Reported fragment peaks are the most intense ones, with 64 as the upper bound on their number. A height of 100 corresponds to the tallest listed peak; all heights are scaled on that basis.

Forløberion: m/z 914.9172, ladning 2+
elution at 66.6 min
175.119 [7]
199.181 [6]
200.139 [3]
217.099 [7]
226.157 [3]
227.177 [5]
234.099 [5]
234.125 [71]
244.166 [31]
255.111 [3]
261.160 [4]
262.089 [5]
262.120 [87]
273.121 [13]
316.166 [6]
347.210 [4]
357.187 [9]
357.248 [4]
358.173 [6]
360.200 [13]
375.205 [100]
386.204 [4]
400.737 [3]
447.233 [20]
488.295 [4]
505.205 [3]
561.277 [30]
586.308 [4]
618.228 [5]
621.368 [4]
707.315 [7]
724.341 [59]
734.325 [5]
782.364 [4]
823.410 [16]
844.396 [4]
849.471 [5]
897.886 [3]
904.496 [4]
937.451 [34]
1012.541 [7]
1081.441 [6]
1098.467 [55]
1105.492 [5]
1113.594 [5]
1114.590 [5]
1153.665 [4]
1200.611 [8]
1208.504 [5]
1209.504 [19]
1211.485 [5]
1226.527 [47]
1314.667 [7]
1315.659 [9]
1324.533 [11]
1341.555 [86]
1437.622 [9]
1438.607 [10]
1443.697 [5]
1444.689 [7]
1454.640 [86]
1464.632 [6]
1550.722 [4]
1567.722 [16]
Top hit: NFILDQC[+58.0055]NVYNSGQR
Reliability: confident
Lower-ranked matches: none in contention
Modifications: carboxymethylation on C7 | Molecular formula: C77H117N23O27S | Calculated mass: 1827.8210 Da | Precursor mass error: -0.6 ppm | Intensity explained: 77% | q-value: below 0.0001 | Source protein: Heterogeneous nuclear ribonucleoprotein U-like protein 2 (Hnrnpul2, Q00PI9) | Protein positions: 530-544 | Species: Mus musculus | Neutral mass: 1827.820 Da | Order not shown by the fragments: N1-F2, G13-Q14
Ions assigned: [(175.119, "y1"), (199.181, "int. IL-CO"), (227.177, "int. IL"), (234.125, "a2"), (261.160, "int. FI"), (262.120, "b2"), (347.210, "a3"), (360.200, "y3"), (375.205, "b3"), (447.233, "y4"), (561.277, "y5"), (707.315, "y6-NH3"), (724.341, "y6"), (823.410, "y7"), (937.451, "y8"), (1081.441, "y9-NH3"), (1098.467, "y9"), (1209.504, "y10-NH3"), (1226.527, "y10"), (1324.533, "y11-NH3"), (1341.555, "y11"), (1437.622, "y12-NH3"), (1454.640, "y12"), (1567.722, "y13")]
Likely interfering peptide: ASNLENSTYDLYTIPK (2+), giving y2 244.166, b3 273.121, y3 357.248, b4 386.204, y7 849.471, y8 1012.541, y9 1113.594, y11 1314.667

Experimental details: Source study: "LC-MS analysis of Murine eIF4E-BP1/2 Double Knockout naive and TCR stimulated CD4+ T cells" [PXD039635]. Taxon: Mus musculus. Proteomes of naive CD4+ T cells from eIF4E-BP1/2 double knockout and wild type mice are compared before and after 48 h TCR stimulation. The design tests the effect of loss of the eIF4E-binding proteins and of T cell stimulation. The protease used was trypsin. Recorded on Orbitrap Fusion.